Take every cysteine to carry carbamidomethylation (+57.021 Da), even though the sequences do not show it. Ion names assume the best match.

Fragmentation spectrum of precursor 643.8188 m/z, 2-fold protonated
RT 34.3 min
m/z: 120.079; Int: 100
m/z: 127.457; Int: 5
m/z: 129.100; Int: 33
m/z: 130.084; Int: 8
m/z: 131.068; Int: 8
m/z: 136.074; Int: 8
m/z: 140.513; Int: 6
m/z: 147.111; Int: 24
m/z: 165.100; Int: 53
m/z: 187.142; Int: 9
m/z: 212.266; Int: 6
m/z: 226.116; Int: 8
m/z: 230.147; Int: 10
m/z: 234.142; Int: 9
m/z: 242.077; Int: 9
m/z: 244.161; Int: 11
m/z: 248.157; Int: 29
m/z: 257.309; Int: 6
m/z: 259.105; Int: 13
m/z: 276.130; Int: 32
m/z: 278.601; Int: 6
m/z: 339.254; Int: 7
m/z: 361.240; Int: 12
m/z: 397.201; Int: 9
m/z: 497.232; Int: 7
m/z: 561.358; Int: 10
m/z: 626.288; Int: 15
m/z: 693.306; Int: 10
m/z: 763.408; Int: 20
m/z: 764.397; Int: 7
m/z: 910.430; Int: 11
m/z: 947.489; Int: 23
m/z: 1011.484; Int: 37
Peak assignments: 147.11 -> y1 +K, 248.16 -> y2 +T, 361.24 -> y3 +I, 561.36 -> y5 +SI, 763.41 -> y7 +SD, 1011.48 -> y9 +TM[Oxidation], 276.13 -> b2 +FQ, 129.10 -> y1-H2O, 130.08 -> y1-NH3, 230.15 -> y2-H2O, 947.49 -> y9-CH4SO, 259.11 -> b2-NH3, 120.08 -> imm F
Ranked matches:
  FQTM[Oxidation]SDSIITK (secure, 99%)
Modified residues: oxidation on M4 | Formula: C55H91N13O20S | Theoretical neutral mass: 1285.6224 Da | Precursor mass error: +0.5 ppm | Share of listed intensity explained: 63% | Residues the ladder does not order: F1-Q2, T3-M4, S5-D6, S7-I8

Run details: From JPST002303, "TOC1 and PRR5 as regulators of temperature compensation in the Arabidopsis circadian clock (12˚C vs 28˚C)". Organism: Arabidopsis thaliana. The enzyme used for digestion was trypsin. Which instrument and fragmentation? Orbitrap Exploris 480 and HCD.